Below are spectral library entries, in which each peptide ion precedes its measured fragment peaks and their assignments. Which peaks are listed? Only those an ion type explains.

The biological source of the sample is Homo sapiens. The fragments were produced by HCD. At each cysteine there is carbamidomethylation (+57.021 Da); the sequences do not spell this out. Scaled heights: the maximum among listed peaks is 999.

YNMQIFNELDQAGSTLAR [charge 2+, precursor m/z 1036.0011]
120.081 53 F immonium
136.076 279 Y immonium
175.119 178 y1
214.156 24 int QI-CO
242.150 47 int QI
246.090 37 int NM
246.155 202 y2
260.106 373 b2-H2O
261.086 124 b2-NH3
278.113 885 b2
359.239 131 y3
373.189 51 int MQI
374.150 155 int NMQ
392.126 114 b3-NH3
409.154 352 b3
460.289 101 y4
487.234 65 int NMQI
520.186 176 b4-NH3
537.212 392 b4
547.320 142 y5
604.342 467 y6
622.301 38 a5
633.273 160 b5-NH3
650.293 199 b5
675.377 386 y7
780.335 63 b6-NH3
786.410 112 y8-NH3
803.439 555 y8
822.920 50 y15-H2O++
918.465 578 y9
1023.427 105 b8-NH3
1031.550 476 y10
1160.589 379 y11
1274.629 604 y12
1403.699 48 y13-H2O
1404.696 50 y13-H2O M+1
1421.702 999 y13
1534.790 267 y14
Estimated probability: 0.99

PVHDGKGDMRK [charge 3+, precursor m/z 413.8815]
110.072 711 H immonium
129.102 558 y1-H2O
147.113 49 y1
169.133 999 a2
186.124 111 int GK
197.128 166 b2
209.140 61 int VH-CO
217.631 88 y3++
237.134 263 int VH
253.093 708 int HD
303.655 90 y5++
308.664 54 b6-H2O++
310.114 58 int HDG
317.668 76 b6++
334.187 76 b3
348.506 312 y9+++
352.161 109 int VHD
358.172 59 int DGKG
367.703 44 y6++
381.528 51 y10+++
396.213 278 y7++
403.693 47 b8++
407.876 46 parent-H2O+++
408.208 49 parent-NH3+++
417.227 51 y3-NH3
434.254 805 y3
438.212 57 int HDGK
449.210 216 b4
453.726 205 y8++
513.250 196 y9-H2O++
522.256 979 y9++
549.282 67 y4
571.790 303 y10++
606.302 475 y5
791.418 267 y7
906.445 239 y8
Estimated probability: 0.99

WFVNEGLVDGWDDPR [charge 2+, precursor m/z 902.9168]
159.092 55 W immonium
175.119 63 y1
272.171 999 y2
306.160 191 a2
334.155 248 b2
745.321 220 y6
829.387 59 b7-NH3
860.358 128 y7
959.423 182 y8
1129.527 156 y10
1372.601 160 y12
1471.673 128 y13
Estimated probability: 0.99